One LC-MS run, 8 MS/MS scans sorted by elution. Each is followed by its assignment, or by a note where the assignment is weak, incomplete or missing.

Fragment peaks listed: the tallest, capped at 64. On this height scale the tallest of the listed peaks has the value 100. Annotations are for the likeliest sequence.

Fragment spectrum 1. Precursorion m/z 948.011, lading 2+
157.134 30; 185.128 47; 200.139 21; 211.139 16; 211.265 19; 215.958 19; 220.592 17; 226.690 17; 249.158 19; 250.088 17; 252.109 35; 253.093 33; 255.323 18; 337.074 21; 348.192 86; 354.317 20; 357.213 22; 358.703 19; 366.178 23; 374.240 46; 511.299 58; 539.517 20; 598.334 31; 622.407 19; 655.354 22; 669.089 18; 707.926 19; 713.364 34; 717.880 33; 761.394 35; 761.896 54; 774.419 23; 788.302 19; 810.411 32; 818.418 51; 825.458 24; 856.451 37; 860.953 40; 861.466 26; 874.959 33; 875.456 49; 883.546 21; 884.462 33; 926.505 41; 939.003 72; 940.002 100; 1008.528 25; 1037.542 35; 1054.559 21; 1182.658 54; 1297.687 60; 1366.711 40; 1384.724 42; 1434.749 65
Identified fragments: no assignments
Proposed peptides: no reliable match

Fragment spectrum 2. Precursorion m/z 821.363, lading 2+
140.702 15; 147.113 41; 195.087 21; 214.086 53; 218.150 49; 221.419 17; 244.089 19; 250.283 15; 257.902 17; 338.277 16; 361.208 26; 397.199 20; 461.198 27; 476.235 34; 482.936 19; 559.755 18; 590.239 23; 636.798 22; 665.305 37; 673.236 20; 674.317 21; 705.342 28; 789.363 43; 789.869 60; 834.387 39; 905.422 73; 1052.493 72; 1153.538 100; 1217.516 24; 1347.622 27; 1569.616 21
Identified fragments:
147.113  y1
195.087  internal GH
218.150  y2
361.208  y3
476.235  y4
590.239  b5
636.798  y11-H2O++
665.305  y12-H2O++
674.317  y12++
705.342  y6
789.363  prec-CH4SO++
789.869  prec-CH4SO++ 13C
834.387  y7
905.422  y8
1052.493  y9
1153.538  y10
1217.516  b11-CH4SO
1347.622  y12
Proposed peptides:
#1 FM[+15.9949]GHTFAETQDE[+14.0157]AK (prob. 0.90)
Elemental formula: C71H104N18O25S; Share of listed intensity explained: 73%; Source protein: Chaperone protein DnaK (dnaK, A5FGL1); Species: Flavobacterium johnsoniae

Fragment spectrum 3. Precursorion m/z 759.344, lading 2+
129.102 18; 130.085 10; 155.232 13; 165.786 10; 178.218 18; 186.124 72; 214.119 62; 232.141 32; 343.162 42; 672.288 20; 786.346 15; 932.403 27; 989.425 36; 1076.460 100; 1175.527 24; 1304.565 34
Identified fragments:
186.124  a2
214.119  b2
232.141  y2
343.162  b3
672.288  y5
932.403  y7
989.425  y8
1076.460  y9
1175.527  y10
1304.565  y11
Proposed peptides:
#1 NVEVSGPYMH[+57.0215]DGR (prob. 0.70)
#2 anything else (prob. 0.30)

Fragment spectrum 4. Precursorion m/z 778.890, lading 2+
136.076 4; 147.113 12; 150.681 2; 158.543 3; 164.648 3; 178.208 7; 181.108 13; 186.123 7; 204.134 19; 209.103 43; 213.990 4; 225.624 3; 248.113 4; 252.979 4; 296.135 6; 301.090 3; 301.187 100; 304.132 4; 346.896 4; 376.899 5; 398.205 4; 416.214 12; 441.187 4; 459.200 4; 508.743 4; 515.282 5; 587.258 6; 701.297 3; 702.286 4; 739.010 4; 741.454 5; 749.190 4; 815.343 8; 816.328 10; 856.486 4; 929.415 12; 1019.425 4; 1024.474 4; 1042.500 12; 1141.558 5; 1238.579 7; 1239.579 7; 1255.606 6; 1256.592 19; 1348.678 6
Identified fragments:
136.076  immonium Y
147.113  y1
181.108  a2
186.123  y2-H2O
204.134  y2
209.103  b2
296.135  b3
301.187  y3
398.205  y4-H2O
416.214  y4
441.187  b4-H2O
459.200  b4
515.282  y5
587.258  b5
701.297  b6
741.454  y7
816.328  b7
856.486  y8
929.415  b8
1024.474  b9-H2O
1042.500  b9
1141.558  b10
1238.579  b11-H2O
1239.579  b11-NH3
1256.592  b11
1348.678  y12
Proposed peptides:
#1 HASYQNN[+0.9840]LLVDPGK (prob. 0.90)
#2 HASYQN[+0.9840]NLLVDPGK (prob. 0.10)
Elemental formula: C68H105N19O23; Share of listed intensity explained: 81%; Source protein: Uncharacterized protein (Fjoh_3246, A5FEV3); Species: Flavobacterium johnsoniae

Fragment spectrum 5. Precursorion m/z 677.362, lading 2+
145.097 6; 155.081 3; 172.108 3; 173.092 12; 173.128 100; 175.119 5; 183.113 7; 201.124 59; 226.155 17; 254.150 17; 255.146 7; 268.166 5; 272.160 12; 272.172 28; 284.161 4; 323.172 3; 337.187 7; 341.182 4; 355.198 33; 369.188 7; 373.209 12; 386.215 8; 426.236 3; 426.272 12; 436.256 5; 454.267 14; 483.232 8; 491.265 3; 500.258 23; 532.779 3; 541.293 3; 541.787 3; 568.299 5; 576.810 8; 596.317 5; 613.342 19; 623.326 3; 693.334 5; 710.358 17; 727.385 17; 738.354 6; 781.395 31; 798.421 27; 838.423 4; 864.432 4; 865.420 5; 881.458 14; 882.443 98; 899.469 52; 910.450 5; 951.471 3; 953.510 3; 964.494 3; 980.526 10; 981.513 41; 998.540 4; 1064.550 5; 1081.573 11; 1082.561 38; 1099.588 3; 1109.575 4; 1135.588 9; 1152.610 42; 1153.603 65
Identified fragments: no assignments
Proposed peptides: no confident match

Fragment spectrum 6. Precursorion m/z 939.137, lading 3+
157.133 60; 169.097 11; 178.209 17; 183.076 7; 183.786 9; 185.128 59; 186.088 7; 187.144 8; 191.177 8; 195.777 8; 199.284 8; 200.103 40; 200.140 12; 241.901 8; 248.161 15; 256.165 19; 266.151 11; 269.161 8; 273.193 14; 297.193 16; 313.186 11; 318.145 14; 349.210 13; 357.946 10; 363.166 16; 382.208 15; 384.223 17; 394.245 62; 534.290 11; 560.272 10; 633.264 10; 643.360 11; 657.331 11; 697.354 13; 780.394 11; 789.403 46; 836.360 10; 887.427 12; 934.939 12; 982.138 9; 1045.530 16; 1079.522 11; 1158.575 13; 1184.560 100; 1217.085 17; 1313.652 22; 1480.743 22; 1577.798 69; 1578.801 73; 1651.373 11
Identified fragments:
157.133  a2
169.097  internal PA
185.128  b2
186.088  internal NA
200.103  internal AQ
200.140  internal AK
248.161  y2
256.165  b3
266.151  internal PPA
297.193  internal PAK
313.186  internal LAQ
349.210  y3
363.166  internal AQY
384.223  b4
394.245  internal PPAK
534.290  y5
697.354  y6
780.394  y14-H2O++
789.403  y14++
887.427  y7
1184.560  y10
1480.743  y13
1577.798  y14
1578.801  y14 13C
Proposed peptides:
#1 ALAQYLDNTFTPPAKPAEW[+3.9949]YNATTK (prob. 0.40)
#2 anything else (prob. 0.60)

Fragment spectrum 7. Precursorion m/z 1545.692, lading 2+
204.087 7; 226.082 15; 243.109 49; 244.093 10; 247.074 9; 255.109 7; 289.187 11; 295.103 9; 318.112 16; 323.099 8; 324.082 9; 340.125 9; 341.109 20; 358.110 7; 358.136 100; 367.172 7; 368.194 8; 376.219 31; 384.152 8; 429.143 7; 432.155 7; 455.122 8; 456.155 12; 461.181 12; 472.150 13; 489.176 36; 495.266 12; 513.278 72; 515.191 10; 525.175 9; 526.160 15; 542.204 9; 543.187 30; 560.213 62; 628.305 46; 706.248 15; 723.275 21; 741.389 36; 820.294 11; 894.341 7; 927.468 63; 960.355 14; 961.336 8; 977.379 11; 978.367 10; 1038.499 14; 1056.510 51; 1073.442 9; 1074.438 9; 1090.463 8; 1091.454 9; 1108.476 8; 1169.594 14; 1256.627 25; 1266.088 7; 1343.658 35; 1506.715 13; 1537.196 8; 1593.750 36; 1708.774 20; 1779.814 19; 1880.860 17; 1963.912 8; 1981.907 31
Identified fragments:
226.082  b2-NH3
243.109  b2
244.093  internal QD
247.074  internal DM
289.187  y3
318.112  internal DMA
340.125  b3-H2O
341.109  b3-NH3
358.136  b3
367.172  internal HSAA
376.219  y4
461.181  a4
472.150  b4-NH3
489.176  b4
495.266  y5-H2O
513.278  y5
542.204  b5-H2O
543.187  b5-NH3
560.213  b5
628.305  y6
706.248  b6-NH3
723.275  b6
741.389  y7
820.294  b7-NH3
894.341  b8
927.468  y8
977.379  b9-H2O
978.367  b9-NH3
1038.499  y9-H2O
1056.510  y9
1090.463  b10-H2O
1091.454  b10-NH3
1108.476  b10
1169.594  y10
1256.627  y11
1343.658  y12
1506.715  y13
1593.750  y14
1708.774  y15
1779.814  y16
1880.860  y17
1963.912  y18-H2O
1981.907  y18
Proposed peptides:
#1 NQDMAYNGTITTADSYSSIEWLDHSAAK picked at isotope +1 (prob. 0.99)
Elemental formula: C132H197N35O49S; Share of listed intensity explained: 85%; Source protein: Hypothetical lipoprotein (Fjoh_1393, A5FK44); Species: Flavobacterium johnsoniae

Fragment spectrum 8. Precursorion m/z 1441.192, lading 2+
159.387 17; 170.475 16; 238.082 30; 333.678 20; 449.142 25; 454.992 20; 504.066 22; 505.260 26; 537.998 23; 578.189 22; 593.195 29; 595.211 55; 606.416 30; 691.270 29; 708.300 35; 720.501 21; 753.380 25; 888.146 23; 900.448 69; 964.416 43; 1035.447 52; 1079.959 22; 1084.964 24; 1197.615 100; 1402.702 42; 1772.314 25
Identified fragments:
505.260  y5
578.189  b5-NH3
595.211  b5
691.270  b6-NH3
708.300  b6
753.380  y7
900.448  y8
964.416  b8
1035.447  b9
1197.615  y11
Proposed peptides:
#1 SQNNELQQAFGIQGFPTVFFTSAEAK with a sodium ion in place of a proton (+21.982 Da); the site is not settled (prob. 0.40)
#2 anything else (prob. 0.60)

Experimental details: The sample originates from Flavobacterium johnsoniae UW101. Experimental condition: strain: UW101; extract: SDS-PAGE gel bands, trypsin digest. The protein sample was treated with trypsin for digestion. The measurements were made on Orbitrap Fusion Lumos.